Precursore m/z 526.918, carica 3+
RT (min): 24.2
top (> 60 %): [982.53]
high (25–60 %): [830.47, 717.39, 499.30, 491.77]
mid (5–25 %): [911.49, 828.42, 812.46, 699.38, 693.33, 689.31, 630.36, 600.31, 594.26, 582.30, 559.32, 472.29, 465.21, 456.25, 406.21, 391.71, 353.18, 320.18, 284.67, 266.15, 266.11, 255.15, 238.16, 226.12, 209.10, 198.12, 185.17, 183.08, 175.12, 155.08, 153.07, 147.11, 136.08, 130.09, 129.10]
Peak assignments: none
Assignment: unknown

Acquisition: The proteins underwent trypsin digestion. Spectra were acquired by HCD fragmentation; the instrument was Q Exactive Plus.